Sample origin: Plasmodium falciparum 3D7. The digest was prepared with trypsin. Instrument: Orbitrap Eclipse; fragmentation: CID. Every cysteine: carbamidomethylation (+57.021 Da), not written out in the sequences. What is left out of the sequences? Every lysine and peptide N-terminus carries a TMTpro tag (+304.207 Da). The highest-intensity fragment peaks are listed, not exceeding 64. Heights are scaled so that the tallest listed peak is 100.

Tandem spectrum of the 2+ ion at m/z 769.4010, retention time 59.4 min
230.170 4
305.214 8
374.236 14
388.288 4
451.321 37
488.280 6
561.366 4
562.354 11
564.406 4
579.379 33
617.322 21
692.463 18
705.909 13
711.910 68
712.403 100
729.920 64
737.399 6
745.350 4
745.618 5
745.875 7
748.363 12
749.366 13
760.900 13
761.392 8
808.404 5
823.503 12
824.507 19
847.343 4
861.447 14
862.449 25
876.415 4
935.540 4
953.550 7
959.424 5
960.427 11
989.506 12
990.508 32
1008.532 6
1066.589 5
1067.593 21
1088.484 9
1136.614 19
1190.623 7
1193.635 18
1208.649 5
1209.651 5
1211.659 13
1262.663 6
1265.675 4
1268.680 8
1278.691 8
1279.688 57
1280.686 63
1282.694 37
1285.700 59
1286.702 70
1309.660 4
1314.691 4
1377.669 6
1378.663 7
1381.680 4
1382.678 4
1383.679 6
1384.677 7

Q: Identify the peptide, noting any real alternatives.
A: S[+79.9663]NEMIQK
Reliability: secure, 99%

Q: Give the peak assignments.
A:
y(1): 451.321
y(2): 579.379
y(3): 692.463
y(4): 823.503
y(6): 1066.589
b(5): 959.424
y(2)-H2O: 561.366
y(2)-NH3: 562.354
b(2)-H3PO4: 488.280
b(3)-H3PO4: 617.322
b(4)-H3PO4: 748.363
b(5)-H3PO4: 861.447
b(6)-H3PO4: 989.506
intact tag: 305.214

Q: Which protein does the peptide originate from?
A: Mediator of RNA polymerase II transcription subunit 14 (PF3D7_0709300, Q8IBZ6), residues 1513 to 1519.

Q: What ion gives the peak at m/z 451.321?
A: At m/z 451.321 the ion is y(1), which denotes the last residue (K), charge 1+.

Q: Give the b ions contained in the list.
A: b5.

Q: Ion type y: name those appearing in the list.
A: y1, y2, y3, y4 and y6.